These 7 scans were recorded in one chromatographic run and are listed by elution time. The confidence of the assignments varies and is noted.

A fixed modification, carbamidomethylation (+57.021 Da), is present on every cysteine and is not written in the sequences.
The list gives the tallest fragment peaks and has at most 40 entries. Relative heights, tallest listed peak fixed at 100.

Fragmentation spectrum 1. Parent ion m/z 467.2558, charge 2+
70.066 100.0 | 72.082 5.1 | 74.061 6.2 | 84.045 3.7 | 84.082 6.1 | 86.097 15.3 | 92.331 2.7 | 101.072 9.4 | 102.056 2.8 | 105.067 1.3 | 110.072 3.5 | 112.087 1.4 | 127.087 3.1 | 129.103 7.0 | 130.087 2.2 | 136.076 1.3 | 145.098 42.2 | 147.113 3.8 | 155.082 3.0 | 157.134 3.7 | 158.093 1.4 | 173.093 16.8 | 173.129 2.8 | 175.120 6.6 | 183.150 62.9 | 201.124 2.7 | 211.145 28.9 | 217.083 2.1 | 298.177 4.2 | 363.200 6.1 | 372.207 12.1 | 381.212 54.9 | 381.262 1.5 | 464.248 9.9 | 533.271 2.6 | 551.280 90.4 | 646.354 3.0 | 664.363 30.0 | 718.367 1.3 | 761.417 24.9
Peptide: TAPLSTTSR
Estimated probability: 99%
Explained peaks:
| m/z | ion |
|---|---|
| 70.066 | immonium P |
| 551.280 | y5 |
| 183.150 | int PL-28 |
| 381.212 | y7(2+) |
| 145.098 | a2 |
| 664.363 | y6 |
| 211.145 | int PL |
| 761.417 | y7 |
| 173.093 | b2 |
| 86.097 | immonium L/I |
| 372.207 | y7-18(2+) |
| 464.248 | y4 |
| 175.120 | y1 |
| 74.061 | a1 |
| 363.200 | y3 |
| 298.177 | int PLS |
| 646.354 | y6-18 |
| 155.082 | b2-18 |
| 173.129 | int LS-28 |
| 201.124 | int LS |
| 533.271 | y5-18 |
| 158.093 | y1-17 |
| 112.087 | immonium R-17 |

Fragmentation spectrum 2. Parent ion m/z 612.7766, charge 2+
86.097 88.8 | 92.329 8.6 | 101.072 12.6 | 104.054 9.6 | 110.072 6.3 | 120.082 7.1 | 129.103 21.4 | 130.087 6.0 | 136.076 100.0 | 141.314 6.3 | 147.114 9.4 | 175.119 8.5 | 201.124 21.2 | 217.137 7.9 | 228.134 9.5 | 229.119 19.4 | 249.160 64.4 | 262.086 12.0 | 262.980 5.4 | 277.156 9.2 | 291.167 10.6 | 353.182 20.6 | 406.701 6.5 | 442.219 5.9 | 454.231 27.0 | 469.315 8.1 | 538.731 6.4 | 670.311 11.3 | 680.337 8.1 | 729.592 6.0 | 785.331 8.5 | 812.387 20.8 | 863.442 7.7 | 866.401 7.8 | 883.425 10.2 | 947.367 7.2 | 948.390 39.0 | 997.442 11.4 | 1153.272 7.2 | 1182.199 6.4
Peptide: LYYDTDYGSK
Estimated probability: 99%
Explained peaks:
| m/z | ion |
|---|---|
| 136.076 | immonium Y |
| 86.097 | immonium L/I |
| 249.160 | a2 |
| 948.390 | y8 |
| 454.231 | y4 |
| 129.103 | y1-18 |
| 670.311 | y6 |
| 291.167 | y3 |
| 147.114 | y1 |
| 277.156 | b2 |
| 785.331 | y7 |
| 130.087 | y1-17 |

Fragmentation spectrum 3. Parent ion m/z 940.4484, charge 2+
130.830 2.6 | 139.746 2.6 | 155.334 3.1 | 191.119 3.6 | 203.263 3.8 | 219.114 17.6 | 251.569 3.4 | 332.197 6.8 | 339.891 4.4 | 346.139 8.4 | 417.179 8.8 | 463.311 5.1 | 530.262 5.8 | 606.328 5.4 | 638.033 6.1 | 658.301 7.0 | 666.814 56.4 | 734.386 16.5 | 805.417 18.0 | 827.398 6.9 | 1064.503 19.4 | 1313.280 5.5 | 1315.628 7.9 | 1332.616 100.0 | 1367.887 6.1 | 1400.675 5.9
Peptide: NKRDQCCIISGESGAGK
Estimated probability: 60%
Alternative assignments: anything else (40%)
Explained peaks:
| m/z | ion |
|---|---|
| 1332.616 | b11 |
| 666.814 | b11(2+) |
| 805.417 | y9 |
| 658.301 | b11-17(2+) |
| 332.197 | y4 |
| 530.262 | y6-18 |

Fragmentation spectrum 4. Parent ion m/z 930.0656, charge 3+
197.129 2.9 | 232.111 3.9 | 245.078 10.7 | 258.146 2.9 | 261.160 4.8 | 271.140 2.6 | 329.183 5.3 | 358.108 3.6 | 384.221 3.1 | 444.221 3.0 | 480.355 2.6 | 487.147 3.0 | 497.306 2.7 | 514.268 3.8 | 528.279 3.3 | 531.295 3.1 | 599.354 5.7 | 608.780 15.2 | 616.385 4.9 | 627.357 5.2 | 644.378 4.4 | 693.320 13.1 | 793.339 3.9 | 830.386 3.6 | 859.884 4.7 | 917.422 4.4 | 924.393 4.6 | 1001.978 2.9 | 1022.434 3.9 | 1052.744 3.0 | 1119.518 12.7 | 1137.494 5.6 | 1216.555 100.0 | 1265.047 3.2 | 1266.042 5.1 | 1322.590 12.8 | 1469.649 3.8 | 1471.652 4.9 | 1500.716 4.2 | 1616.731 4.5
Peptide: QMDETSFTMTFFGQGYSHGTCVEK
Estimated probability: 90%
Explained peaks:
| m/z | ion |
|---|---|
| 693.320 | y6 |
| 1322.590 | y12 |
| 1137.494 | y10 |
| 924.393 | prec-17(3+) |
| 1616.731 | y14 |
| 917.422 | y8 |
| 232.111 | a2 |
| 1469.649 | y13 |
| 358.108 | b3-17 |
| 830.386 | y7 |
| 1265.047 | y22(2+) |
| 487.147 | b4-17 |
| 258.146 | y2-18 |
Probable second peptide in the scan: LFVGNLPPDITEEEMR, charge 2, m/z 930.47; its peaks: b2 261.160, b5 531.295, b6 644.378, y10 1216.555, y13 1500.716

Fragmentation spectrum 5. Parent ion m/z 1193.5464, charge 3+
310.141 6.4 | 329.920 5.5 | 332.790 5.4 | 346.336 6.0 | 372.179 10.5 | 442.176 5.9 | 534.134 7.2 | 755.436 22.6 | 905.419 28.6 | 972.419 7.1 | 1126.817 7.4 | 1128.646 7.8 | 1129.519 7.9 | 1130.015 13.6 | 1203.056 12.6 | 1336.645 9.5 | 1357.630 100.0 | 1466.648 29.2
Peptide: EIELYGCPPDFPEEEEEEEESSAKPGDIVVR
Estimated probability: 60%
Alternative assignments: anything else (40%)
Explained peaks:
| m/z | ion |
|---|---|
| 1357.630 | y24(2+) |
| 755.436 | y7 |
| 1130.015 | y20(2+) iso1 |
| 1203.056 | y21(2+) |
| 372.179 | b3 |
| 1129.519 | y20(2+) |
| 1128.646 | y11 |
| 310.141 | int PPD |

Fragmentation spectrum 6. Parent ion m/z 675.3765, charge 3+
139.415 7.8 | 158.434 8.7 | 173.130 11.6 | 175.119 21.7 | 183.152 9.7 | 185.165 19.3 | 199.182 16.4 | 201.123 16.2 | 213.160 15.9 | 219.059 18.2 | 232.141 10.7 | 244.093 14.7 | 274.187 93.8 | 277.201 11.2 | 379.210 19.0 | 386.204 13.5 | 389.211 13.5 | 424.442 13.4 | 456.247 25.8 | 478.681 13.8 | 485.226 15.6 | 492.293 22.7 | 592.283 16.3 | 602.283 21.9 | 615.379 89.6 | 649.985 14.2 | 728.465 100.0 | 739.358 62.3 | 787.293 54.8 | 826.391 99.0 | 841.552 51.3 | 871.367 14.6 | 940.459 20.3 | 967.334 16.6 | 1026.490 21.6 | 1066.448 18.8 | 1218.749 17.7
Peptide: VIQDIQDENQLLLIDVR
Estimated probability: 99%
Explained peaks:
| m/z | ion |
|---|---|
| 728.465 | y6 |
| 274.187 | y2 |
| 615.379 | y5 |
| 841.552 | y7 |
| 456.247 | b4 |
| 175.119 | y1 |
| 185.165 | a2 |
| 213.160 | b2 |
| 244.093 | int QD |
| 389.211 | y3 |
Probable second peptide in the scan: SGDDGAHFPLSLSSCLFGR, charge 3, m/z 674.99; its peaks: y2 232.141, y3 379.210, y4 492.293, y6 739.358, y7 826.391

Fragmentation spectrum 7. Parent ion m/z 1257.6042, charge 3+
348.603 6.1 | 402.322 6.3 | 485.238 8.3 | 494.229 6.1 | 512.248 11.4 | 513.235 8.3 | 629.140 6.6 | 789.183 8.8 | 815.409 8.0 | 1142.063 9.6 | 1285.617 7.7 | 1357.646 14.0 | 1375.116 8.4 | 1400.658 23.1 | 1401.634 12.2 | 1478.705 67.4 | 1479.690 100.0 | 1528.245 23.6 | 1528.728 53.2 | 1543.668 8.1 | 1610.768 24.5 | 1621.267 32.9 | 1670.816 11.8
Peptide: GTNTGVWVGVSGSEASEALSRDPETLLGYSMVGCQR
Estimated probability: 60%
Alternative assignments: anything else (40%)
Explained peaks:
| m/z | ion |
|---|---|
| 1478.705 | y28(2+) |
| 1621.267 | y30(2+) |
| 1610.768 | y14 |
| 1528.245 | y29(2+) |
| 1400.658 | y26(2+) |
| 1357.646 | b27(2+) |
| 1670.816 | y31(2+) |
| 512.248 | b6-18 |
| 513.235 | b6-17 |
| 815.409 | b8 |

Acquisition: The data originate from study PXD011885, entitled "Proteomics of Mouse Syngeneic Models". The sample originates from Mus musculus. The proteins were cleaved with trypsin. The spectra come from Q Exactive, and fragmentation was by HCD.